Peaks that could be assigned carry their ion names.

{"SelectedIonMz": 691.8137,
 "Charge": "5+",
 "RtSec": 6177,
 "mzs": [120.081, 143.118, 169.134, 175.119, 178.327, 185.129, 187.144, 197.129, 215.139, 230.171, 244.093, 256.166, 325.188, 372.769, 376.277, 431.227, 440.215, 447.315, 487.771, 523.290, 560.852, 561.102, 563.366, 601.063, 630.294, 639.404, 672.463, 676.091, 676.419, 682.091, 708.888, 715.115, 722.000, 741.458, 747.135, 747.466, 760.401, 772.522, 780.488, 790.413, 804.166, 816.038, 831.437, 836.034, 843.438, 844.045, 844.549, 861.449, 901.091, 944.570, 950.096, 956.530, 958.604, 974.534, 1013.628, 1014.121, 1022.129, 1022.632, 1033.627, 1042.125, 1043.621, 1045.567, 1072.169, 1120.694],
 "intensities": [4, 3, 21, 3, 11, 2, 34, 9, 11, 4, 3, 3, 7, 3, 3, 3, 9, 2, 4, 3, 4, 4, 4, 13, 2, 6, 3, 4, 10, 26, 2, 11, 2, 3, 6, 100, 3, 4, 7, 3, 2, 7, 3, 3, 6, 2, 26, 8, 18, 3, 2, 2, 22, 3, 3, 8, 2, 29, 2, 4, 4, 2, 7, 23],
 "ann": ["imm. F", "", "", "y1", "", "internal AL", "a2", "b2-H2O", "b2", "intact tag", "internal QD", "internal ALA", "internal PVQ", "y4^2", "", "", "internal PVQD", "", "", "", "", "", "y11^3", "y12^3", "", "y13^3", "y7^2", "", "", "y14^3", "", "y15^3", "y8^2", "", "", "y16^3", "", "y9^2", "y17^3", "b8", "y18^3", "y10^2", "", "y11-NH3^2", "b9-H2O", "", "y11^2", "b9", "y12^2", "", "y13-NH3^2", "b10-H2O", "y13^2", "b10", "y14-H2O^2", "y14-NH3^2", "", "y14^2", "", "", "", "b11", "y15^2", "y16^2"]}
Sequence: TIIGSFNGALAAVPVQDLGSTVIK(tmt)EVLK(tmt)R
Confidence in the match: firm
Close rivals: none found
Mods: a TMT 6/10/11-plex tag on K24 and a TMT 6/10/11-plex tag on K28; Precursor mass error: -0.2 ppm; Explained intensity: 80%

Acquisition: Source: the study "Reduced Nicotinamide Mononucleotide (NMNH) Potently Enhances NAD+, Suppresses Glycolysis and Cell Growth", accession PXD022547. organism=Homo sapiens. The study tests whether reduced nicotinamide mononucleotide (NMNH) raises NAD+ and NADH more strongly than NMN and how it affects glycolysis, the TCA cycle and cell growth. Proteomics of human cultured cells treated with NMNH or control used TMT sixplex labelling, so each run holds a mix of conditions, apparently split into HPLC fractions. Sample details: material: cultured cells. Protein digestion was performed with trypsin. Mass spectrometer: Orbitrap Fusion Lumos. Fragmentation method: HCD.